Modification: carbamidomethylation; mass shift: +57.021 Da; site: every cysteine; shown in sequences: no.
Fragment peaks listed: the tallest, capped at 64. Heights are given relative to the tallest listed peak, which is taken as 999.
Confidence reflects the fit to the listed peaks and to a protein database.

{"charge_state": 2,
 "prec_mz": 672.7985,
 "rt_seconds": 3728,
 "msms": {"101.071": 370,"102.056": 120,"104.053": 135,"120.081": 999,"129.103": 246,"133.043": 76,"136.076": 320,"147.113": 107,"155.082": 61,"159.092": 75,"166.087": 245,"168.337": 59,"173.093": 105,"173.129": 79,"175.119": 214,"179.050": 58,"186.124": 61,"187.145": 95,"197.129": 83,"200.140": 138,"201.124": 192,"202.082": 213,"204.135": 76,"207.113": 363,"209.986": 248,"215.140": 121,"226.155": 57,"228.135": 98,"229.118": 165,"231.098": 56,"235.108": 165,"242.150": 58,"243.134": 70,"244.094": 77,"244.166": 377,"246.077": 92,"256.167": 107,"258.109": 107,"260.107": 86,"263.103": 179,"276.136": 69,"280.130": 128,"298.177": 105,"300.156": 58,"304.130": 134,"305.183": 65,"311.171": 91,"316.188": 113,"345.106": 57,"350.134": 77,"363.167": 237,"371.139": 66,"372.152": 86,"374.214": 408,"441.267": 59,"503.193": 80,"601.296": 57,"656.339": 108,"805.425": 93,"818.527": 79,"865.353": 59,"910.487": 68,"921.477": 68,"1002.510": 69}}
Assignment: SFQMQENISNF
Reliability: very high, 99%
Elemental formula: C58H85N15O20S
Share of listed intensity explained: 36%
Bonds covered: 5 of 10
Source protein: Myophilin-like isoform X1 (LOC116302598, A0A6P8IMJ4)
Residues the ladder does not order: S1-F2, M4-N7, I8-S9
Identified fragments: 101.071 = imm. Q, 102.056 = imm. E, 104.053 = imm. M, 120.081 = imm. F, 166.087 = y(1), 207.113 = a(2), 235.108 = b(2), 263.103 = y(2)-NH3, 280.130 = y(2), 350.134 = y(3)-NH3, 363.167 = b(3), 372.152 = QEN internal, 503.193 = MQEN internal, 865.353 = b(7)

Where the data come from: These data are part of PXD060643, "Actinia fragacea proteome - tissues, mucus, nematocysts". The sample was obtained from Actinia fragacea. For digestion, trypsin was used. Recorded with HCD fragmentation (instrument: Q Exactive HF).